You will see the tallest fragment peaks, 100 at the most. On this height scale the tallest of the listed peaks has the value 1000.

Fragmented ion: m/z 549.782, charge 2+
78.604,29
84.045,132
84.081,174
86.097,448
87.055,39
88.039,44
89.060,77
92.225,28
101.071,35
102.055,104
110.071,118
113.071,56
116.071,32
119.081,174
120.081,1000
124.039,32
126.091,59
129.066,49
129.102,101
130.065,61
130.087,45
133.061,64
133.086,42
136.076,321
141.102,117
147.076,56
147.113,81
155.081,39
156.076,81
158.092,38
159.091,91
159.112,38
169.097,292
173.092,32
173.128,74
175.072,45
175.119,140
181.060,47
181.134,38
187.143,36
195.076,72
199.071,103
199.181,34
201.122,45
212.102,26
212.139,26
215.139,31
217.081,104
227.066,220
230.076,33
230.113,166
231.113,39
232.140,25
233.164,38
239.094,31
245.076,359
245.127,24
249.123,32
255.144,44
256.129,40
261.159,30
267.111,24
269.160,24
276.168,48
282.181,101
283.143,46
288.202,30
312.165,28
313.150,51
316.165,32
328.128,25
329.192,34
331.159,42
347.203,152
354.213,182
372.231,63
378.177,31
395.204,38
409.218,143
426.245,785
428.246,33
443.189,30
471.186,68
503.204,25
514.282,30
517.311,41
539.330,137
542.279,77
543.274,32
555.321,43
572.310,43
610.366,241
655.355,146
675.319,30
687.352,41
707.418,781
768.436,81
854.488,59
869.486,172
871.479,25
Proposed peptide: EDFPALPGPR
Certainty: 0.99
Chemical formula: C50H75N13O15 | Calculated mass: 1097.5506 Da | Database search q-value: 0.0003 | Neutral mass: 1097.549 Da
Peak annotations: 84.045: immonium E-H2O, 86.097: immonium L/I, 88.039: immonium D, 102.055: a1, 120.081: immonium F, 141.102: int PA-CO, 155.081: int PG, 158.092: y1-NH3, 169.097: int PA, 175.119: y1, 217.081: a2, 227.066: b2-H2O, 245.076: b2, 245.127: int FP, 255.144: y2-NH3, 282.181: int PAL, 312.165: y3-NH3, 316.165: int FPA, 329.192: y3, 354.213: y7++, 409.218: y4-NH3, 426.245: y4, 471.186: b4-H2O, 539.330: y5, 610.366: y6, 707.418: y7, 854.488: y8

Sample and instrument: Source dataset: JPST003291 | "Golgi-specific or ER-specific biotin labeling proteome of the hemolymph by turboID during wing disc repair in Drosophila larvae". Species: Drosophila melanogaster. Conditions of this sample: material: larval hemolymph; genotype: fat body Mgat2-V5-TurboID (Golgi-targeted); treatment: wing disc ablation. enzyme=trypsin. MS2 spectra: HCD, acquired on Q Exactive.